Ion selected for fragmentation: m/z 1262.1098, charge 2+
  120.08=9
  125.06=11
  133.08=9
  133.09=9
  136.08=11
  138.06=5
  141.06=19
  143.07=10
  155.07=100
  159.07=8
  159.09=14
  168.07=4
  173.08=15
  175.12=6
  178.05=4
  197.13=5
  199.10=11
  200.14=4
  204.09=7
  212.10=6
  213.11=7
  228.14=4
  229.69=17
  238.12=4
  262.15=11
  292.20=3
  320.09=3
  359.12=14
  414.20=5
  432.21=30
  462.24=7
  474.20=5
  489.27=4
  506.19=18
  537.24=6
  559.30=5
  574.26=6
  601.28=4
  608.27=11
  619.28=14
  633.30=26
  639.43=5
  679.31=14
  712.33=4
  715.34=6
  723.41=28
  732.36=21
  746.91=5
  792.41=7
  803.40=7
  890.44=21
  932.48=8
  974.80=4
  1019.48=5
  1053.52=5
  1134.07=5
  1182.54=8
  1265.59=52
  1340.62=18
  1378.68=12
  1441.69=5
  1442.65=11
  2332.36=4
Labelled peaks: y11 at 1265.59; y11²⁺ at 633.30; b6 at 732.36; b4 at 506.19; b5 at 619.28; b3 at 359.12; y6 at 679.31; y12 at 1378.68; y5 at 608.27; imm(F) at 120.08; y7 at 792.41; y4 at 537.24; b6-NH3 at 715.34; internal PDNF at 474.20; internal LDGQ at 414.20; y9 at 1053.52; internal FLLD at 489.27
Candidates, best first:
- DDQFLLDGQLLPDNFIAAC[+57.0215]TEK (0.99)
Mass error: +2.0 ppm | Cleavages seen: 11 of 21 | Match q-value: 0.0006 | From protein: S-formylglutathione hydrolase (ESD, P10768) | Residues: 225-246 | Species: Homo sapiens | Order not fixed by the main ion series: D1-Q3, D7-L10, P12-D13, N14-F15, C19-K22

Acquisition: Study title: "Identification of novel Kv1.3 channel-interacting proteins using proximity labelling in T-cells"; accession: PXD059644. Taxonomy: Homo sapiens. Recorded for this sample: strain: Jurkat clone E6-1; material: cells; medium: RPMI-1640 with 10% FBS. The proteins had been digested by trypsin. Instrument = Q Exactive. The software merged each recognised isotope cluster into one peak at charge 1.